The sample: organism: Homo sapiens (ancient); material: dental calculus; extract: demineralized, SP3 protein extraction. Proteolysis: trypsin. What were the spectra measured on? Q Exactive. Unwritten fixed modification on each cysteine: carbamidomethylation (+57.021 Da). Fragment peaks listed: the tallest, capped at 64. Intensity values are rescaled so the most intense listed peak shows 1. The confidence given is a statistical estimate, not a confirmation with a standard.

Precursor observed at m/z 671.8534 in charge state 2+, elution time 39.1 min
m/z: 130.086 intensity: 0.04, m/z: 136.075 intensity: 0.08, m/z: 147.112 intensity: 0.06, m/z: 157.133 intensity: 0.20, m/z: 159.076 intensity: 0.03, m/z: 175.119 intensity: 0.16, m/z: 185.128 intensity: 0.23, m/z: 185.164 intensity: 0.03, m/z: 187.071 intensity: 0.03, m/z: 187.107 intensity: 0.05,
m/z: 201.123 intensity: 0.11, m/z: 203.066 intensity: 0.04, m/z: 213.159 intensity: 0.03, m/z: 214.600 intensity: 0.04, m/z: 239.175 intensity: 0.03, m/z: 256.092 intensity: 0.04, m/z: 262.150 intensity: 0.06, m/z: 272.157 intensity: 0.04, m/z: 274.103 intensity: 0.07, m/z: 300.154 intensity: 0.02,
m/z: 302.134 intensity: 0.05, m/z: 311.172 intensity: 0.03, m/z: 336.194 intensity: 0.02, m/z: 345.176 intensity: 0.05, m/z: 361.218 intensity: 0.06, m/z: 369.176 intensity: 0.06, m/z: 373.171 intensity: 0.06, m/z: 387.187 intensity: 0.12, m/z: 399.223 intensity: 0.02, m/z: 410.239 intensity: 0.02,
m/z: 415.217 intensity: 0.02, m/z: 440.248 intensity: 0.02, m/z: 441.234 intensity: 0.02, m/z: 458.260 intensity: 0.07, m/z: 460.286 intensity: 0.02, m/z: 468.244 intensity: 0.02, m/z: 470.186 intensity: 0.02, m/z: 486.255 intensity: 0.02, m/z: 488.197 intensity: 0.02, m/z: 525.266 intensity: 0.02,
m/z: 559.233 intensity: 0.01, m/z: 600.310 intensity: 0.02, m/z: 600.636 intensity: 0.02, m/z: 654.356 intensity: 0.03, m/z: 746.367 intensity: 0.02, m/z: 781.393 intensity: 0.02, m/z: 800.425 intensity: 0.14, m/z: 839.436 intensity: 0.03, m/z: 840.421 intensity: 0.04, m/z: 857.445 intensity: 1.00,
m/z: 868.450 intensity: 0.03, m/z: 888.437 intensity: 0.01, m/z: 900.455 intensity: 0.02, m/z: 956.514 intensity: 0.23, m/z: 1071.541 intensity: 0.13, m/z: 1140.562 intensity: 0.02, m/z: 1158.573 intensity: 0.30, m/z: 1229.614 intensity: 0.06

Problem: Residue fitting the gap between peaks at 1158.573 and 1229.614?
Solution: Spacing 71.041 -> alanine (A), residue mass 71.037.

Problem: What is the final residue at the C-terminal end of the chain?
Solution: Arginine, i.e. R.

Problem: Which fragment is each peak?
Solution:
  175.119 y1
  262.150 y2
  361.218 y3
  460.286 y4
  336.194 y6++
  800.425 y7
  857.445 y8
  956.514 y9
  1071.541 y10
  1158.573 y11
  1229.614 y12
  185.128 b2
  272.157 b3
  387.187 b4
  486.255 b5
  654.356 y6-NH3
  839.436 y8-H2O
  840.421 y8-NH3
  1140.562 y11-H2O
  369.176 b4-H2O
  468.244 b5-H2O
  525.266 b6-H2O
  157.133 a2
  458.260 a5
  159.076 int. AS
  187.071 int. GE
  187.107 int. VS
  203.066 int. SD
  256.092 int. ASD-H2O
  274.103 int. ASD
  302.134 int. SDV
  311.172 int. PNV
  373.171 int. ASDV
  410.239 int. PNVV

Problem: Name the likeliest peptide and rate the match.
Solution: LASDVGEPNVVSR
P(correct): 0.99

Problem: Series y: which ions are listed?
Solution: y1, y2, y3, y4, y6, y7, y8, y9, y10, y11 and y12.

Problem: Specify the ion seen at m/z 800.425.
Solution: Assignment for m/z 800.425: y7, i.e. the last 7 residues (EPNVVSR), charge 1+.

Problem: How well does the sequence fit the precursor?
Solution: Expected m/z 671.8517; deviation +2.5 ppm.

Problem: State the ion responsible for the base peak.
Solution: m/z 857.445 represents y8, namely the last 8 residues (GEPNVVSR), charge 1+.